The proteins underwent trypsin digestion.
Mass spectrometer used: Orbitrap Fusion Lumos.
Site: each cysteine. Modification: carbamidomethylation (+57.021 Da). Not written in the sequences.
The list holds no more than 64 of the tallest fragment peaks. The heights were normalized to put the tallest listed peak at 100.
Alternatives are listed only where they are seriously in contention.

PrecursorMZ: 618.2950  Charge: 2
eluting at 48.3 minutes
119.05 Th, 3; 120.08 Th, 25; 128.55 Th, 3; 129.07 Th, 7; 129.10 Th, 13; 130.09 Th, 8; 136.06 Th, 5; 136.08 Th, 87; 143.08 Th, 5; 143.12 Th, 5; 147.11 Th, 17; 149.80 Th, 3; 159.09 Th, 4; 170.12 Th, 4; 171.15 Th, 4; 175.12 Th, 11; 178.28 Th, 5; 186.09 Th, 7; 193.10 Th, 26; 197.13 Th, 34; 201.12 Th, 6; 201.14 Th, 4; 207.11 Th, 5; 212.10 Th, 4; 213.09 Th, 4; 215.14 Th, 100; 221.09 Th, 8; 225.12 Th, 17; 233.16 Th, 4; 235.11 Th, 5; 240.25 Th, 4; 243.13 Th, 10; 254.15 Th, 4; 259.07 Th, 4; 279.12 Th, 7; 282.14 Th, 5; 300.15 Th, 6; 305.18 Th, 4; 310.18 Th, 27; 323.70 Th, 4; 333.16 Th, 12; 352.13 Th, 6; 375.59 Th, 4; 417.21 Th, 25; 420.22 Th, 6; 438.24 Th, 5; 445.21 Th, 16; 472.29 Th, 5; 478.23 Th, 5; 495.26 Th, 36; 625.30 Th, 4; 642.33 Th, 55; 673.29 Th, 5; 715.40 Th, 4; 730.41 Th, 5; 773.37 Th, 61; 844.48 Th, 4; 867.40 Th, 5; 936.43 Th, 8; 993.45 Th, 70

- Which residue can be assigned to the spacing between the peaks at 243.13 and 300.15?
  The spacing comes out at 57.02. That corresponds to glycine (G), residue mass 57.02.

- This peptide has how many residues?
  10 amino acid residues.

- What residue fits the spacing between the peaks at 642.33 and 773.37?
  The interval measures 131.04 and matches methionine (M), residue mass 131.04.

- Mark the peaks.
  147.11  y1 +K
310.18  y2 +Y
495.26  y4 +GQ
642.33  y5 +F
773.37  y6 +M
936.43  y7 +Y
993.45  y8 +G
243.13  b2 +EI
300.15  b3 +G
129.10  y1-H2O
130.09  y1-NH3
420.22  y3-H2O
478.23  y4-NH3
625.30  y5-NH3
225.12  b2-H2O
282.14  b3-H2O
445.21  b4-H2O
215.14  a2
186.09  internal-GQ
193.10  internal-GY-CO
221.09  internal-GY
279.12  internal-MF
333.16  internal-FGQ
352.13  internal-GYM
120.08  imm. F
136.08  imm. Y

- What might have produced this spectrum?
  1) EIGYMFGQYK 0.99

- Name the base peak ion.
  The m/z 215.14 peak is a2, meaning the first 2 residues (EI), charge 1+, minus CO.

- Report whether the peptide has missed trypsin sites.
  Missed cleavages: none.

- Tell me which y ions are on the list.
  y1, y2, y4, y5, y6, y7 and y8.

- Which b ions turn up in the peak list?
  b2 and b3.